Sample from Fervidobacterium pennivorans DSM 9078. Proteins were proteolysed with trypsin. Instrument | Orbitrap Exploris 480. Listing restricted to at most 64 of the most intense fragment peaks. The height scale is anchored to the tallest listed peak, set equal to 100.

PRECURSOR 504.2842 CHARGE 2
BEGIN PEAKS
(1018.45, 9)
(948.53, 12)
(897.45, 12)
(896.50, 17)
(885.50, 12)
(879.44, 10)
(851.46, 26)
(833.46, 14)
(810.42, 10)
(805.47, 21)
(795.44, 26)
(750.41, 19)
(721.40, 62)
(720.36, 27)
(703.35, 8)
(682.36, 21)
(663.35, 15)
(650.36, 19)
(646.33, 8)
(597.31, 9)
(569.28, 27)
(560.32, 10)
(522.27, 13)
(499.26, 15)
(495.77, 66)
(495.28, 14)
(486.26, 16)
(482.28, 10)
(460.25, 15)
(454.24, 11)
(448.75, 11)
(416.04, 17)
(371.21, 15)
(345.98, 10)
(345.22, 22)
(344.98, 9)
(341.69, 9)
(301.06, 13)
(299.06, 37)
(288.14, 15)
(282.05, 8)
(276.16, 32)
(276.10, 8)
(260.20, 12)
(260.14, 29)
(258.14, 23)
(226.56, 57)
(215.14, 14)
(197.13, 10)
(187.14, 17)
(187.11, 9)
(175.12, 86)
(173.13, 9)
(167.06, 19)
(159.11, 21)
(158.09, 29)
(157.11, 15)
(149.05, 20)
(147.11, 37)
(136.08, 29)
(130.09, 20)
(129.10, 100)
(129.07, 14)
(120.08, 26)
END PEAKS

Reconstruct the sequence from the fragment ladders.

The precursor at m/z 504.2842 with charge 2+ has a neutral mass of 1006.554 Da.

y series (read from the C-terminus; start 19.018, water plus a proton):
y1 175.12: +156.10 = R
y3 345.22: +170.10 = tentatively A + V, or G + L/I, order unknown
y(n) 750.41: +405.19 = a gap that this step does not resolve
y(n) 851.46: +101.05 = T
Delta (MH+ - last y): 156.10 = R

From a start of one proton (1.007), the b ions read from the N-terminal end:
b(n) 663.35: +662.34 = a gap that this step does not resolve
b(n) 720.36: +57.01 = G
b(n) 833.46: +113.10 = L/I
From the final b ion to the full peptide (MH+, water subtracted): 156.09 = R

Sequence with mass gaps: RT<405.19>GLR. Each L may be isoleucine.

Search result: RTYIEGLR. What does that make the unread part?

YIE accounts for the 405.19 gap (calc. 405.190).
Peptide mass: 1006.556 Da (calculated).

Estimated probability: 0.98
Annotation: y1 175.12, precursor-NH3^2+ 495.77, y1-NH3 158.09, immonium Y 136.08, b6 720.36, y7 851.46, y3 345.22, y6 750.41, y1-H2O 157.11, b5 663.35, b7 833.46, precursor-H2O^2+ 495.28